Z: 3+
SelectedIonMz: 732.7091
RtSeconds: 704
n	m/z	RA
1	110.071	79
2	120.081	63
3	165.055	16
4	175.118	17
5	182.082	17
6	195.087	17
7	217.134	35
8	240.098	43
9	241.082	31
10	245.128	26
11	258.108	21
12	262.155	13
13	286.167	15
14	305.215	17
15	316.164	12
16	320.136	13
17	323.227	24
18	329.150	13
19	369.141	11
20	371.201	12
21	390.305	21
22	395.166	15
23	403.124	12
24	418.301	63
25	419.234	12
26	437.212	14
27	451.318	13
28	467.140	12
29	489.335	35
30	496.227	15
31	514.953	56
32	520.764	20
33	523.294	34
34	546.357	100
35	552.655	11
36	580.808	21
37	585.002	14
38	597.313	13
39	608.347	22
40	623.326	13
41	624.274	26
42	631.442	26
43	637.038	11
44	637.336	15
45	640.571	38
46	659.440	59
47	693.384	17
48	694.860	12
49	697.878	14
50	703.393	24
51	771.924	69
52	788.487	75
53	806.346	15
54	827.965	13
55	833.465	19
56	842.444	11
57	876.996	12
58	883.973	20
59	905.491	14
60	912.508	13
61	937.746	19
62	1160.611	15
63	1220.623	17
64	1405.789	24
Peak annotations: {"182.082": "y1", "329.150": "y2", "624.274": "y5", "418.301": "b1", "489.335": "b2", "546.357": "b3", "659.440": "b4", "788.487": "b5", "1160.611": "b8", "883.973": "b14++", "806.346": "y7-H2O", "390.305": "a1", "395.166": "int(EAHG)", "437.212": "int(VEAH)", "110.071": "immonium H", "120.081": "immonium F", "305.215": "tag ion"}
Likeliest peptide: [+304.2071]-IAGLEQEDLVEAHGTFY (prob. 99%)
Share of listed intensity explained: 41%; Backbone bonds with an ion: 10 of 16; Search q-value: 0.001; Neutral mass: 2195.105 Da

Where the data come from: The biological material was derived from Homo sapiens. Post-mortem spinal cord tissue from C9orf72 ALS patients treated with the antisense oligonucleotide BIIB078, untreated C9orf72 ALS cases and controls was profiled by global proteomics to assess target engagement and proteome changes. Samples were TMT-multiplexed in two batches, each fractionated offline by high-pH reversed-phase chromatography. Experimental condition: run type: fraction series; material: spinal cord tissue; extract: high-pH reversed-phase peptide fraction; fraction: 55. The digest was prepared with trypsin. Spectra were acquired by HCD fragmentation; the instrument was Orbitrap Astral.